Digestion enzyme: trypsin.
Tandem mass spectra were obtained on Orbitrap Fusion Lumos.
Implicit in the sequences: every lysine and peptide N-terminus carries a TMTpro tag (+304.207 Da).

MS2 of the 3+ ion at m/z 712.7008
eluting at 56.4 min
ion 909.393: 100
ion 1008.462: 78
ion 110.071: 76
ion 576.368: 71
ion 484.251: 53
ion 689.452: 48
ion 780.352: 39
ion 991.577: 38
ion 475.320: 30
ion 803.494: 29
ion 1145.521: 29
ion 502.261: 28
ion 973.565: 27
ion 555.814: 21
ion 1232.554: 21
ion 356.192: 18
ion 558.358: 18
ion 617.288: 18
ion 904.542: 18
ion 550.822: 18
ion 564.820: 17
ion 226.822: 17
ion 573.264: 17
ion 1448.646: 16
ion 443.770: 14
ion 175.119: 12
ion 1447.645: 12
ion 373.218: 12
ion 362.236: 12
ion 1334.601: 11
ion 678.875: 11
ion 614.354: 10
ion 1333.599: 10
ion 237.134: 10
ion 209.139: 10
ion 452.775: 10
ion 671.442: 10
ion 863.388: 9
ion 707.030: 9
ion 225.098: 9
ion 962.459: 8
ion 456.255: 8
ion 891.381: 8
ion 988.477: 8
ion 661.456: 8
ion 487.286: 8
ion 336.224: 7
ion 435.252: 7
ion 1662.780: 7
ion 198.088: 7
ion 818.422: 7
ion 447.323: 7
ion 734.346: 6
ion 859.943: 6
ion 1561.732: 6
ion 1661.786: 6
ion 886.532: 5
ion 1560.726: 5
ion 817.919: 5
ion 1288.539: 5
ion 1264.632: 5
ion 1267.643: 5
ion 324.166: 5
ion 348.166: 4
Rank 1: GITINTSHVEYDT(fo)PTR [0.90]
Modified residues: formylation on T13
Formula: C86[13C]7H147N23[15N]2O32
Monoisotopic mass: 2135.0820 Da
Mass error: -0.6 ppm
Share of listed intensity explained: 87%
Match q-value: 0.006
Residues whose order the peaks leave open: P14-T15
Annotated peaks:
ion 909.393: 100 = y7
ion 1008.462: 78 = y8
ion 110.071: 76 = imm H
ion 576.368: 71 = b3
ion 484.251: 53 = y4-H2O
ion 689.452: 48 = b4
ion 780.352: 39 = y6
ion 991.577: 38 = b7
ion 475.320: 30 = b2
ion 803.494: 29 = b5
ion 1145.521: 29 = y9
ion 502.261: 28 = y4
ion 973.565: 27 = b7-H2O
ion 555.814: 21 = b8-H2O^2+
ion 1232.554: 21 = y10
ion 356.192: 18 = y3-NH3
ion 558.358: 18 = b3-H2O
ion 617.288: 18 = y5
ion 904.542: 18 = b6
ion 550.822: 18 = unassigned
ion 564.820: 17 = b8^2+
ion 226.822: 17 = unassigned
ion 573.264: 17 = y9^2+
ion 1448.646: 16 = y12 13C
ion 443.770: 14 = unassigned
ion 175.119: 12 = y1
ion 1447.645: 12 = y12
ion 373.218: 12 = y3
ion 362.236: 12 = b1
ion 1334.601: 11 = y11 13C
ion 678.875: 11 = b10^2+
ion 614.354: 10 = b9^2+
ion 1333.599: 10 = y11
ion 237.134: 10 = internal HV
ion 209.139: 10 = internal HV-CO
ion 452.775: 10 = unassigned
ion 671.442: 10 = b4-H2O
ion 863.388: 9 = unassigned
ion 707.030: 9 = parent-NH3^3+
ion 225.098: 9 = internal SH
ion 962.459: 8 = unassigned
ion 456.255: 8 = unassigned
ion 891.381: 8 = y7-H2O
ion 988.477: 8 = unassigned
ion 661.456: 8 = a4
ion 487.286: 8 = unassigned
ion 336.224: 7 = unassigned
ion 435.252: 7 = unassigned
ion 1662.780: 7 = y14 13C
ion 198.088: 7 = unassigned
ion 818.422: 7 = b12^2+ 13C
ion 447.323: 7 = a2
ion 734.346: 6 = unassigned
ion 859.943: 6 = unassigned
ion 1561.732: 6 = y13 13C
ion 1661.786: 6 = y14
ion 886.532: 5 = b6-H2O
ion 1560.726: 5 = y13
ion 817.919: 5 = b12^2+
ion 1288.539: 5 = unassigned
ion 1264.632: 5 = unassigned
ion 1267.643: 5 = unassigned
ion 324.166: 5 = internal SHV
ion 348.166: 4 = unassigned